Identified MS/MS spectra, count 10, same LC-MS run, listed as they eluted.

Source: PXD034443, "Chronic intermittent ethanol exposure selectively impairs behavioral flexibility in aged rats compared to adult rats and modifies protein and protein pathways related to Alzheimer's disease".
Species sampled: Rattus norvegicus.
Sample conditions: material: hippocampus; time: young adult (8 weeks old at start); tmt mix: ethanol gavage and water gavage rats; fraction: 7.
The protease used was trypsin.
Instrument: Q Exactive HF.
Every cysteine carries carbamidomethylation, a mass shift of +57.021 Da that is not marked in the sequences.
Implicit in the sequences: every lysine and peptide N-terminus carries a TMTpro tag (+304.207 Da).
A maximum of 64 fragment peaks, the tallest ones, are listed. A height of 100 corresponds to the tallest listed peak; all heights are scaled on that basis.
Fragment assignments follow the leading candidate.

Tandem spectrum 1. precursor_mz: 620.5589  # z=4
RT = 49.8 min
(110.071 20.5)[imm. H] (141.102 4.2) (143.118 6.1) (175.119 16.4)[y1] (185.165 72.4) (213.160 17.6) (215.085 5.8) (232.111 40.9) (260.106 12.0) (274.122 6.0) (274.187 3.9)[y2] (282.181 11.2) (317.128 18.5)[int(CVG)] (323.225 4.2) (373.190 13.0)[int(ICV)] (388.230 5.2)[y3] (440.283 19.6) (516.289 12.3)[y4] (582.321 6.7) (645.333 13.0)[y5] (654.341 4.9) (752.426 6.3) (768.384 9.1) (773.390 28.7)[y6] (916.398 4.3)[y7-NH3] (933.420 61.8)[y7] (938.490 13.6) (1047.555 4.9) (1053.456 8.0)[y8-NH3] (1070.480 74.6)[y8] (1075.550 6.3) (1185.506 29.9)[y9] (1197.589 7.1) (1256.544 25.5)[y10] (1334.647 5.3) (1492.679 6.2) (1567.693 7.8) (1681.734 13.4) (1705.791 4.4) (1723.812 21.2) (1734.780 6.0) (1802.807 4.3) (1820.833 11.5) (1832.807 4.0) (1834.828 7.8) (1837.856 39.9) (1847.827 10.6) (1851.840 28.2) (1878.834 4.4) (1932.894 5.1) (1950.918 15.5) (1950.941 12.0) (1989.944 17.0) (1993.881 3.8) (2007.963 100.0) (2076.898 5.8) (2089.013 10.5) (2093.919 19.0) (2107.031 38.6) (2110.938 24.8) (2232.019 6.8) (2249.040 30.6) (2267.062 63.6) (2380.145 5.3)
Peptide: VICVGLNYADHCQEQNVR (near certain, 99%)
PTMs: only the fixed ones
Mass error: -0.1 ppm

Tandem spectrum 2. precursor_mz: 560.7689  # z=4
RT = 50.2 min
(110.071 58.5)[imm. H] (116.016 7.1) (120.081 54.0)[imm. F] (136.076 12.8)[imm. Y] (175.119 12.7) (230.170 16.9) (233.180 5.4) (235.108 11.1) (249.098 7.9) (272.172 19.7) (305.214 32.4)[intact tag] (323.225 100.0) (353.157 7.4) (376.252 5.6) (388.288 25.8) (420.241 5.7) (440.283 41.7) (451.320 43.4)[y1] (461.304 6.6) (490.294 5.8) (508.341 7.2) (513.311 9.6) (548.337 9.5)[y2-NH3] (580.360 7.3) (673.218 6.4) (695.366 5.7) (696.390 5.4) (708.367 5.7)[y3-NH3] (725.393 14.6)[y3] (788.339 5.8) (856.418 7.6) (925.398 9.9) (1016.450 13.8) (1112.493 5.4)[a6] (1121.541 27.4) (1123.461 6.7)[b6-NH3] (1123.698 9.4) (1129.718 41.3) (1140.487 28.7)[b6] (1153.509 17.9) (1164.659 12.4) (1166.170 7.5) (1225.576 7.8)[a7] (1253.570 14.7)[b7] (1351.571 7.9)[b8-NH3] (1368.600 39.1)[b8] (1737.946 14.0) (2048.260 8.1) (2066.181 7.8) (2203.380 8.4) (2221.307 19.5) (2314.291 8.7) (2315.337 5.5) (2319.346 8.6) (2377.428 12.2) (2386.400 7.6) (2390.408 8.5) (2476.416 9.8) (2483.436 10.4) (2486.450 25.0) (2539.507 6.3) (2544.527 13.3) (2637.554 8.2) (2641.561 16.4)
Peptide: NTHCCYIDFCNK (very likely, 90%)
PTMs: only the fixed ones
Mass error: -0.2 ppm

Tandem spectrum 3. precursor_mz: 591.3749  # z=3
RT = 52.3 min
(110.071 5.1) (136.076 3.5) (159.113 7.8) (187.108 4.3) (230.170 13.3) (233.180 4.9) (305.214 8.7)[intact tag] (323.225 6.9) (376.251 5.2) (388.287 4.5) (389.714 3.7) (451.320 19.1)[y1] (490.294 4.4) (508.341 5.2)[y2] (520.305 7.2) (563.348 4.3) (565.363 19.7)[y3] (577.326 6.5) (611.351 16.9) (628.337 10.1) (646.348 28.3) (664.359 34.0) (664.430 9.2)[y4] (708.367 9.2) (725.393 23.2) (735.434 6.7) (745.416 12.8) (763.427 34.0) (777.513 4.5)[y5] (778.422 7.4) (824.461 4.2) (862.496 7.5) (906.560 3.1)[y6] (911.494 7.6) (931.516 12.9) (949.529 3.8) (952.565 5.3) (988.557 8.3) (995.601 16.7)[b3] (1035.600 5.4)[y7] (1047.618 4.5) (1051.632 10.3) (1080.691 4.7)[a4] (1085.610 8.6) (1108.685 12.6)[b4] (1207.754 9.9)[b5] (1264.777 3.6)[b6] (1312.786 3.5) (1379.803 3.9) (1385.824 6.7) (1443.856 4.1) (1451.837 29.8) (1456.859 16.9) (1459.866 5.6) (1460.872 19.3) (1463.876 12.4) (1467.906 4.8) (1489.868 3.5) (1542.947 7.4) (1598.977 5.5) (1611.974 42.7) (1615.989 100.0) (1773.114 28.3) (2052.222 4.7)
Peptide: KEELVGGK (very likely, 90%)
PTMs: only the fixed ones
Mass error: +0.2 ppm

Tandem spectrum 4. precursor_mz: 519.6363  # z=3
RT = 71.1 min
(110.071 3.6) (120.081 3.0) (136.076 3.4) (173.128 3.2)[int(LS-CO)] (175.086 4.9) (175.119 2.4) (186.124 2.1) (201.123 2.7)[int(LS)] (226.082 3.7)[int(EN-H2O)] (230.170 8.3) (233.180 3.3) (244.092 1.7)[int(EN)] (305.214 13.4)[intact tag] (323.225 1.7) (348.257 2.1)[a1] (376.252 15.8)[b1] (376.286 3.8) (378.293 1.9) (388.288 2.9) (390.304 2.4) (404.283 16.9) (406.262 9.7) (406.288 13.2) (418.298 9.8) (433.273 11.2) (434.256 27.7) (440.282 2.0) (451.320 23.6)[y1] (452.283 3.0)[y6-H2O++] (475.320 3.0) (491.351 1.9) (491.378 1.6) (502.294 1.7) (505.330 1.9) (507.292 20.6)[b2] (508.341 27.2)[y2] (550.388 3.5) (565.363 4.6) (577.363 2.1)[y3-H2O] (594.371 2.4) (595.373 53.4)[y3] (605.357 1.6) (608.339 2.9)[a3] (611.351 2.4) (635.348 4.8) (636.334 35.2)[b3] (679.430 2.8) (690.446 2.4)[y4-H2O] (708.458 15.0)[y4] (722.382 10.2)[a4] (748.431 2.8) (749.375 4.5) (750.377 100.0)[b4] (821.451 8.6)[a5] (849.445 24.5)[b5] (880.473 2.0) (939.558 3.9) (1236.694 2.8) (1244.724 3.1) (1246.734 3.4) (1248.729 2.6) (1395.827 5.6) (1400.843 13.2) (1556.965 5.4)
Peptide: AMENVLSGK (near certain, 99%)
PTMs: only the fixed ones
Mass error: -1.2 ppm

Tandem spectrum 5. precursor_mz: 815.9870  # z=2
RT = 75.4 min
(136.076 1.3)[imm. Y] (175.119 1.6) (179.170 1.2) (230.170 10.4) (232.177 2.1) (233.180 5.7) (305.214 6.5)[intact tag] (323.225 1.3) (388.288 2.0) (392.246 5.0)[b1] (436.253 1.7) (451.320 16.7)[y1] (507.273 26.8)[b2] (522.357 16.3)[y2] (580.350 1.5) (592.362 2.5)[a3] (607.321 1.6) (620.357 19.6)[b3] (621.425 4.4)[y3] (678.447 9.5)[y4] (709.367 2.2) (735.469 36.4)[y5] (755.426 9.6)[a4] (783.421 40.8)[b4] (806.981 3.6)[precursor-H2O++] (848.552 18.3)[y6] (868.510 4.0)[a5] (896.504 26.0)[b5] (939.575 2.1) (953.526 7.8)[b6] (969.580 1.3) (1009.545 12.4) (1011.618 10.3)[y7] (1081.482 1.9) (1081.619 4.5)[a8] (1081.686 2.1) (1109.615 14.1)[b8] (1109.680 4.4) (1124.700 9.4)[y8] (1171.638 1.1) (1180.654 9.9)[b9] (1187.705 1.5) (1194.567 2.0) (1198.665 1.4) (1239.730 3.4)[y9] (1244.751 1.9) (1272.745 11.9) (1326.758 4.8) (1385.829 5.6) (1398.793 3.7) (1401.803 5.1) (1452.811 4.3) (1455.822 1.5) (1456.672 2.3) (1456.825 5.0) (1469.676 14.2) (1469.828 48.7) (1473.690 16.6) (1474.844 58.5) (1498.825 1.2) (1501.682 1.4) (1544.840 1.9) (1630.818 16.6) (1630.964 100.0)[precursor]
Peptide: SDLYIGGVAK (near certain, 99%)
PTMs: only the fixed ones
Mass error: +0.5 ppm

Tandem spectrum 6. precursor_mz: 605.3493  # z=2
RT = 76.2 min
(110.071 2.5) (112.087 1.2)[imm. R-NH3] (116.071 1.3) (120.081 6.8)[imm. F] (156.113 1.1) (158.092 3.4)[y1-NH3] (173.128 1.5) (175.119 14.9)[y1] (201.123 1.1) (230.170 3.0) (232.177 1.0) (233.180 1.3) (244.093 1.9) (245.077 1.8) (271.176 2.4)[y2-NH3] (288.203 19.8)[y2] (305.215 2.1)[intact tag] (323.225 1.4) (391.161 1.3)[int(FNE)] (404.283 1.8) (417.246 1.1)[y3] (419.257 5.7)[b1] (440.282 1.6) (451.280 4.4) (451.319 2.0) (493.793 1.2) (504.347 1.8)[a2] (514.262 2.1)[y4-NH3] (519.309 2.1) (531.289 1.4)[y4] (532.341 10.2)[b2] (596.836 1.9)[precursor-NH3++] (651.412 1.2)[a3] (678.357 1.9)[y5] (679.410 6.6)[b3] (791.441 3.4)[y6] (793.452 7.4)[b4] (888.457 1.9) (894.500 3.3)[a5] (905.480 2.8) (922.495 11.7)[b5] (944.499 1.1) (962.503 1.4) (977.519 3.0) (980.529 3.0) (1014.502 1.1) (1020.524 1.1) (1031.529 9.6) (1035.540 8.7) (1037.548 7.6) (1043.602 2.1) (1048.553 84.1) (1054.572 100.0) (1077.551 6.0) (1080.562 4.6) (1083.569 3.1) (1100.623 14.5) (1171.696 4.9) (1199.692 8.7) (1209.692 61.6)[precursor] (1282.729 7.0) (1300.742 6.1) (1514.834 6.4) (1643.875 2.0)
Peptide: NLFNELR (near certain, 99%)
PTMs: only the fixed ones
Mass error: +0.2 ppm

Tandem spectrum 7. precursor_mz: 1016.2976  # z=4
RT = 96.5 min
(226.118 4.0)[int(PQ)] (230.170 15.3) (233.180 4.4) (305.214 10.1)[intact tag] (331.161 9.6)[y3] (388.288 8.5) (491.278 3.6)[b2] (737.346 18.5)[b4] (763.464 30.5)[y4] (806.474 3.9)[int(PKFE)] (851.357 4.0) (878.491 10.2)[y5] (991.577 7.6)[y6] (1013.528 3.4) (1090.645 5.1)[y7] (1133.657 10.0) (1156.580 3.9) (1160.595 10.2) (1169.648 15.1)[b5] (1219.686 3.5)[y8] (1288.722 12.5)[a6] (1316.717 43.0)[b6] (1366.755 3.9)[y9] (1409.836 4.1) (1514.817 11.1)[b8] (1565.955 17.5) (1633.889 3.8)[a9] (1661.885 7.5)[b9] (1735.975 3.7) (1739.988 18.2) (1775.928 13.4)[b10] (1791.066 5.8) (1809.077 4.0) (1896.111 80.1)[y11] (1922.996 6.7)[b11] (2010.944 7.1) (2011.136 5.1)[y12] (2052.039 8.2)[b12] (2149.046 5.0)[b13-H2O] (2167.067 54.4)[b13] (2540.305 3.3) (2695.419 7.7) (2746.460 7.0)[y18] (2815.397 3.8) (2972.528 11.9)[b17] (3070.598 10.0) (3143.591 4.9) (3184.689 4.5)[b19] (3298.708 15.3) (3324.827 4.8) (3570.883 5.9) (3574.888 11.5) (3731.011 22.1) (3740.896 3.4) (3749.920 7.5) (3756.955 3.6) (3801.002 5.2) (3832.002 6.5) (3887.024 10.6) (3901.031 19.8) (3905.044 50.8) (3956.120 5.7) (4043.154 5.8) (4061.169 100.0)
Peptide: GEMDKFPTFNFEDPKFEVLDKPQS (near certain, 99%)
PTMs: only the fixed ones
Mass error: +0.3 ppm

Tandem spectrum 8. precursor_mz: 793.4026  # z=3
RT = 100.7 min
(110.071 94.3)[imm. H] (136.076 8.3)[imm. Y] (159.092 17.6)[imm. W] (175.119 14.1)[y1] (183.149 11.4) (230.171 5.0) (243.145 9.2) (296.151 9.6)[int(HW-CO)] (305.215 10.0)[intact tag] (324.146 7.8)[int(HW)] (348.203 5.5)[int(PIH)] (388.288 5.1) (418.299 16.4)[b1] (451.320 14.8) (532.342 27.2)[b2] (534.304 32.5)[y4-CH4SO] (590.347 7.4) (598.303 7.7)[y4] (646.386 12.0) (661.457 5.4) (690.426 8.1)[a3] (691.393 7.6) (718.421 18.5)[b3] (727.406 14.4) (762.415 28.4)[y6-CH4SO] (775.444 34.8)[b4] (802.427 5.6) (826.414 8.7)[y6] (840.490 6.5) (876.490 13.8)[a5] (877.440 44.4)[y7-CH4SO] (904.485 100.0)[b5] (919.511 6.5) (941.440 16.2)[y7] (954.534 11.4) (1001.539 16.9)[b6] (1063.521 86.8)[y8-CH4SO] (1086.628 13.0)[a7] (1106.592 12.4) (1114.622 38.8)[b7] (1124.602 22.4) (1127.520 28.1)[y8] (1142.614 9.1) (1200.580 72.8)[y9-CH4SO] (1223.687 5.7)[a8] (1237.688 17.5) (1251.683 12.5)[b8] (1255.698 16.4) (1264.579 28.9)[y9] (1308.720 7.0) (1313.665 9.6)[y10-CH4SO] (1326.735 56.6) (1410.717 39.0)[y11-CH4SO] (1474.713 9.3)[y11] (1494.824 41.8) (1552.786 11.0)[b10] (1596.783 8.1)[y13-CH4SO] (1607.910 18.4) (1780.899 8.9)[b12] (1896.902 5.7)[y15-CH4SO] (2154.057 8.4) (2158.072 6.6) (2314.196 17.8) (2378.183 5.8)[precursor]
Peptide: LNWGEPIHWDLDM(ox)YIR (near certain, 99%)
PTMs: oxidation on M13
Mass error: +0.4 ppm

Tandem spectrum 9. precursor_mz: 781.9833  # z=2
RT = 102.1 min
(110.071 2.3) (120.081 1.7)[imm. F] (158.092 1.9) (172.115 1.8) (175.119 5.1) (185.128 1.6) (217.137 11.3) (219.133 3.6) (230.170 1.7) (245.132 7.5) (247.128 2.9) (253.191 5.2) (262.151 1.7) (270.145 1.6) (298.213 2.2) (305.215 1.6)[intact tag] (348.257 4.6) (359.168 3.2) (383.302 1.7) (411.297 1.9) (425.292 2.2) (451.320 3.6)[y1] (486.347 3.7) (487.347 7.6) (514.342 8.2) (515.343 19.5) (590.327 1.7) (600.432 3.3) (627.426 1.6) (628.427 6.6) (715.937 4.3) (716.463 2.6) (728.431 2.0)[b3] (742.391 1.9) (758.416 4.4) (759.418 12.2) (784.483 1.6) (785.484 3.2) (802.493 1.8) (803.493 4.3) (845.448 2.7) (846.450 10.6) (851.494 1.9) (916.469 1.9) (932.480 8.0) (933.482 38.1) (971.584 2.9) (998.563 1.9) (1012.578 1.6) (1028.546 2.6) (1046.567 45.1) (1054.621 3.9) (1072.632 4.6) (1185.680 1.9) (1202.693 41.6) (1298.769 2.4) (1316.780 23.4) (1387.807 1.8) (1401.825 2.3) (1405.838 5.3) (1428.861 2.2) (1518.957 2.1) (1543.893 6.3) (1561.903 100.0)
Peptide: YFLWVVK (very likely, 85%)
PTMs: only the fixed ones
Mass error: +0.2 ppm

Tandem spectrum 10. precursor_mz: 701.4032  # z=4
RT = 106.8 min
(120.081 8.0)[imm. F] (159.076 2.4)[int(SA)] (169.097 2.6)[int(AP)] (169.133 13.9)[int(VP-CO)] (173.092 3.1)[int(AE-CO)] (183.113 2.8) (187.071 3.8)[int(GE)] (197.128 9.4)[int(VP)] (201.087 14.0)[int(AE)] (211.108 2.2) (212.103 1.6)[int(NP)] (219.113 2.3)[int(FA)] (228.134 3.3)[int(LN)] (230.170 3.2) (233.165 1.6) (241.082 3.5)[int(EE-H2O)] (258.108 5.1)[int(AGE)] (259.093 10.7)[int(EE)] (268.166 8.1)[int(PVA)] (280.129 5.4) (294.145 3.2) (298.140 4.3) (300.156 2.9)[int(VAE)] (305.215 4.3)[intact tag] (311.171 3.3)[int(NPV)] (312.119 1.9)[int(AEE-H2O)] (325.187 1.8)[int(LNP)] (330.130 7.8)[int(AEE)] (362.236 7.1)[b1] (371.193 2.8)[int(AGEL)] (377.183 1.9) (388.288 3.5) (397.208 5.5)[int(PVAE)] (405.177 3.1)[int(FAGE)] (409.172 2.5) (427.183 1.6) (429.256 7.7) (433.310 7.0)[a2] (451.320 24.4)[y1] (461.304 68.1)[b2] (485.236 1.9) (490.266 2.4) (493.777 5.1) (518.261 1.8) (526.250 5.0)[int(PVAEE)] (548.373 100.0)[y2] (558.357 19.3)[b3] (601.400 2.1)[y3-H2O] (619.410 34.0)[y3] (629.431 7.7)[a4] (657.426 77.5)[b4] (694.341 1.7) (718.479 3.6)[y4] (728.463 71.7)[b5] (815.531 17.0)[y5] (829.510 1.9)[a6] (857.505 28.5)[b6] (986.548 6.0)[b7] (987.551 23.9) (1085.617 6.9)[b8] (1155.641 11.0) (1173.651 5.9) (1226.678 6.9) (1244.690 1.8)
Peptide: GVPVAEEVSALFAGELNPVAPK (near certain, 99%)
PTMs: only the fixed ones
Mass error: +0.5 ppm